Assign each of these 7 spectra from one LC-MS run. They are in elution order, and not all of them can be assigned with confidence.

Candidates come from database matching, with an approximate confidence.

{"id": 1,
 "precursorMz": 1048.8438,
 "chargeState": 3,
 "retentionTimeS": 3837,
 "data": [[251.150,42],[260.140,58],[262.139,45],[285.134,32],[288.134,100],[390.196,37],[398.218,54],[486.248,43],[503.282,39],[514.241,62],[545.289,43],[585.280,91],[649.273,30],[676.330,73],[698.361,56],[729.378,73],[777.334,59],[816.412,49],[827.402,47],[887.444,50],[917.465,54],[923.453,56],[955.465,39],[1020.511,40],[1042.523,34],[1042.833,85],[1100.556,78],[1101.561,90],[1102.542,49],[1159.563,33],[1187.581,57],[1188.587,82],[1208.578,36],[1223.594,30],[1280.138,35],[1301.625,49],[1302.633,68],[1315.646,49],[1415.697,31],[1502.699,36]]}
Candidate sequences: {"AGTFHALEQFGQQLLNSNHYASPEIQDK as its M+1 isotope": "99%"}
Modifications: none
Share of listed intensity explained: 62%
Organism: Psylliodes chrysocephalus
Fragment annotation: 262.139 is y2+, 390.196 is y3+, 503.282 is y4+, 729.378 is y6+, 816.412 is y7+, 887.444 is y8+, 1187.581 is y10+, 1301.625 is y11+, 1502.699 is y13+, 1223.594 is y21++, 1280.138 is y22++, 1315.646 is y23++, 514.241 is b5+, 585.280 is b6+, 698.361 is b7+, 827.402 is b8+, 955.465 is b9+, 1102.542 is b10+, 1159.563 is b11+, 1415.697 is b13+, 486.248 is y4-NH3+, 1042.523 is prec-H2O+++, 1042.833 is prec-NH3+++, 285.134 is int(FH), 1188.587 is y10+ 13C, 1302.633 is y11+ 13C

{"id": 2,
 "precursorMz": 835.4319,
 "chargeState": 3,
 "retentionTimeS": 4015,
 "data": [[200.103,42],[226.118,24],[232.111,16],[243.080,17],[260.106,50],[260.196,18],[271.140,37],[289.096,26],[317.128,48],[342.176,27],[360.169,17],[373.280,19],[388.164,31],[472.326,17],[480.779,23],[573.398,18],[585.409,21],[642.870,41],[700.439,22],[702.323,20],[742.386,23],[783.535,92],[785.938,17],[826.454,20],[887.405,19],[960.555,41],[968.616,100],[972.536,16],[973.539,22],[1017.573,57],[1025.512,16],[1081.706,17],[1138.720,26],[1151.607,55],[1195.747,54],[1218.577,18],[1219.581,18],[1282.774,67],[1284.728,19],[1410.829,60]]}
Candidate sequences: {"AQAAILETFSSSFPQ[Deamidated]VNHLEVSK": "70%", "AQAAILETFSSSFPQVN[Deamidated]HLEVSK": "10%"}
Organism: Psylliodes chrysocephalus
Fragment annotation, taking the likeliest candidate: 1151.607 is y10+, 1025.512 is y18++, 200.103 is b2+, 271.140 is b3+, 342.176 is b4+

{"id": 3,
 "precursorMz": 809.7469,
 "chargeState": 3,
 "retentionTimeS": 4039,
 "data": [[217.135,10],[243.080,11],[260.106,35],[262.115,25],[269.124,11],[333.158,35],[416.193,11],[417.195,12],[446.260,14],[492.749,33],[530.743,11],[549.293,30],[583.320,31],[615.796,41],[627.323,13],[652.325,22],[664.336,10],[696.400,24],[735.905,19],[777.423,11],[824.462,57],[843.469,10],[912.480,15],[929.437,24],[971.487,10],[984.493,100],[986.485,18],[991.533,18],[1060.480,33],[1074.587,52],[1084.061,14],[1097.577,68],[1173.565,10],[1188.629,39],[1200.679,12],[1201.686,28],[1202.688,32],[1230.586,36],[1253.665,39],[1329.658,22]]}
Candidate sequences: {"MQSEKPDIMLGVIC[Carbamidomethyl]GALHIADK as its M+1 isotope": "99%"}
Modifications: carbamidomethylation on C14
Share of listed intensity explained: 61%
Organism: Psylliodes chrysocephalus
Fragment annotation: 446.260 is y4+, 583.320 is y5+, 696.400 is y6+, 824.462 is y8+, 984.493 is y9+, 492.749 is y9++, 1097.577 is y10+, 549.293 is y10++, 1253.665 is y12+, 1084.061 is y20++, 260.106 is b2+, 929.437 is b8+, 1060.480 is b9+, 530.743 is b9++, 1173.565 is b10+, 1230.586 is b11+, 615.796 is b11++, 1329.658 is b12+, 243.080 is b2-NH3+

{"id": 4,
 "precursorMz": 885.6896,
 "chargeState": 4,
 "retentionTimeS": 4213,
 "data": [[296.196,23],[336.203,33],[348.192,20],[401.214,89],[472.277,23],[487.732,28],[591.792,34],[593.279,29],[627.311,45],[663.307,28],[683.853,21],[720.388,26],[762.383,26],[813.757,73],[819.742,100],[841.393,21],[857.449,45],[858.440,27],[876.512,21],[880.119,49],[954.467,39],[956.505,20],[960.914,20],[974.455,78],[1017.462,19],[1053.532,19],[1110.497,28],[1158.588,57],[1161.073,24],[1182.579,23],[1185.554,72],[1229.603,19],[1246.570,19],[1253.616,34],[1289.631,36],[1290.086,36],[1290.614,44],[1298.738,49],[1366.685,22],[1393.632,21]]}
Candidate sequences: {"LTVGQSIFIPTYGIHHDPNNFPNPDVFDPER as its M+3 isotope": "40%", "LTVGQSIFIPTYGIHHDPN[Deamidated]NFPNPDVFDPER as its M+2 isotope": "10%", "LTVGQSIFIPTYGIHHDPNN[Deamidated]FPNPDVFDPER as its M+2 isotope": "10%"}
Fragment annotation, taking the likeliest candidate: 401.214 is y3+, 663.307 is y5+, 762.383 is y6+, 974.455 is y8+, 487.732 is y8++, 1185.554 is y10+, 593.279 is y10++, 296.196 is b3-H2O+, 348.192 is int(SIF)

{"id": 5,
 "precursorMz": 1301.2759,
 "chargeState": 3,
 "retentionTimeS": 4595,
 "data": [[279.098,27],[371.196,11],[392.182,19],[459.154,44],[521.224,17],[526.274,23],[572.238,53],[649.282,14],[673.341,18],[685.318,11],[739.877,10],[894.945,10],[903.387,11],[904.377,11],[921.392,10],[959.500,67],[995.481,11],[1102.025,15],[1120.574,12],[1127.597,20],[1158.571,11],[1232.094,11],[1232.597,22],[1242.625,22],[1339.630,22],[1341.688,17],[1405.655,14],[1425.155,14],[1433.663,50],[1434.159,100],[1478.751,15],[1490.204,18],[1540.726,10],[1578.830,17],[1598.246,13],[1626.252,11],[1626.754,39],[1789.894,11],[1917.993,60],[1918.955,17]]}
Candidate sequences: {"YDLEQGNTIGMSQFLNNADFYHVDLQNVFHQNK as its M+2 isotope": "95%"}
Modifications: none
Share of listed intensity explained: 62%
Organism: Psylliodes chrysocephalus
Fragment annotation: 526.274 is y4+, 673.341 is y5+, 1127.597 is y9+, 1242.625 is y10+, 1341.688 is y11+, 1478.751 is y12+, 739.877 is y12++, 894.945 is y14++, 1102.025 is y18++, 1158.571 is y19++, 1232.094 is y20++, 1339.630 is y22++, 1433.663 is y24++, 1490.204 is y25++, 1540.726 is y26++, 1626.252 is y28++, 279.098 is b2+, 392.182 is b3+, 521.224 is b4+, 649.282 is b5+, 921.392 is b8+, 1425.155 is y24-NH3++, 903.387 is b8-H2O+, 904.377 is b8-NH3+, 1232.597 is y20++ 13C, 1434.159 is y24++ 13C, 1626.754 is y28++ 13C

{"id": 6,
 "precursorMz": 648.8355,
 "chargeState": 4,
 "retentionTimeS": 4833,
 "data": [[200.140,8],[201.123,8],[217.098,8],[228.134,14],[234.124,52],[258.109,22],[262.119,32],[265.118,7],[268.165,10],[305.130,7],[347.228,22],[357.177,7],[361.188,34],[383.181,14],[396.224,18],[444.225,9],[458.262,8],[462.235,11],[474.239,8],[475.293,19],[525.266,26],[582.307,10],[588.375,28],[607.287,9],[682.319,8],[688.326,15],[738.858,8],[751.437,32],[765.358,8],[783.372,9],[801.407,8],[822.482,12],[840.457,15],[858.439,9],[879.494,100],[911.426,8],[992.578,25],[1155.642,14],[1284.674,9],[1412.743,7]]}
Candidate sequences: {"NFVTYGTQPAVQEYLGAYLQSLK as its M+2 isotope": "99%"}
Modifications: none
Share of listed intensity explained: 85%
Organism: Psylliodes chrysocephalus
Fragment annotation: 347.228 is y3+, 475.293 is y4+, 588.375 is y5+, 751.437 is y6+, 879.494 is y8+, 992.578 is y9+, 1155.642 is y10+, 1284.674 is y11+, 1412.743 is y12+, 840.457 is y15++, 262.119 is b2+, 361.188 is b3+, 462.235 is b4+, 682.319 is b6+, 783.372 is b7+, 911.426 is b8+, 458.262 is y4-NH3+, 444.225 is b4-H2O+, 607.287 is b5-H2O+, 765.358 is b7-H2O+, 234.124 is a2+, 200.140 is int(VQ-CO), 201.123 is int(VT), 228.134 is int(VQ), 258.109 is int(QE), 265.118 is int(TY), 268.165 is int(PAV), 357.177 is int(VQE), 396.224 is int(QPAV), 525.266 is int(PAVQE)

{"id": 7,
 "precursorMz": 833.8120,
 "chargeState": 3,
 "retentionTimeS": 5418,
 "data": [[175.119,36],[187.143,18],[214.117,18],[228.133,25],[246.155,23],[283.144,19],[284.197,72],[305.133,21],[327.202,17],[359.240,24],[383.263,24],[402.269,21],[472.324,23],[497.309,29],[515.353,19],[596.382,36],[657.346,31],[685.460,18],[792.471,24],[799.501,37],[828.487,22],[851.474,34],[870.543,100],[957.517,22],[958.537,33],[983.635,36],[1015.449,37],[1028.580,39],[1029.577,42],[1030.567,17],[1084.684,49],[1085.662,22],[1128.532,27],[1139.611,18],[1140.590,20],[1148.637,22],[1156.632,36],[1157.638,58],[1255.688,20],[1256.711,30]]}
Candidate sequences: {"AVLVNVFGGIVNC[Carbamidomethyl]ATIANGIIAALK as its M+1 isotope": "90%"}
Modifications: carbamidomethylation on C13
Share of listed intensity explained: 40%
Organism: Psylliodes chrysocephalus
Fragment annotation: 402.269 is y4+, 515.353 is y5+, 685.460 is y7+, 799.501 is y8+, 870.543 is y9+, 983.635 is y10+, 1084.684 is y11+, 284.197 is b3+, 383.263 is b4+, 497.309 is b5+, 596.382 is b6+, 228.133 is int(GGI), 327.202 is int(LVN)

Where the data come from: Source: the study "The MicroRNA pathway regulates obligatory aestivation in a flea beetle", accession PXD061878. In terms of species, the sample is from Psylliodes chrysocephalus. Recorded for this sample: material: whole body, adult females (pool of 4). Peptides were generated by digestion with trypsin. Spectra were acquired by HCD fragmentation; the instrument was Q Exactive.